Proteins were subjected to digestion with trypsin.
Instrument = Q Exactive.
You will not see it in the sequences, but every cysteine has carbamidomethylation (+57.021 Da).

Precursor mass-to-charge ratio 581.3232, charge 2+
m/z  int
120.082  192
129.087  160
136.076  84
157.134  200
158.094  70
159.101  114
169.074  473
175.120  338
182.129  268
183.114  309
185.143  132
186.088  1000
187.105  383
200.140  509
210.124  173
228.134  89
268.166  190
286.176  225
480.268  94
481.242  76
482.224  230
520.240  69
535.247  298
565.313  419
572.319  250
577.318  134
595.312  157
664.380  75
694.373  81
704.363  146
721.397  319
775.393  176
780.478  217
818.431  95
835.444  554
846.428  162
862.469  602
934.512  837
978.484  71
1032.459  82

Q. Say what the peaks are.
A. 175.120 -> y(1) +R, 565.313 -> y(5), 664.380 -> y(6) +V, 721.397 -> y(7) +G, 835.444 -> y(8) +N, 934.512 -> y(9) +V, 228.134 -> b(2) +QV, 158.094 -> y(1)-NH3, 210.124 -> b(2)-H2O, 481.242 -> b(5)-NH3, 200.140 -> a(2), 572.319 -> precursor-H2O(2+), 120.082 -> imm. F

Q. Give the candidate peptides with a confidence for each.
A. QVVNGVSFGVR 0.99
Further peaks fit a co-eluting peptide: ALMAAALSEER (2+), giving 520.240 -> y(4), 704.363 -> y(6), 775.393 -> y(7), 846.428 -> y(8)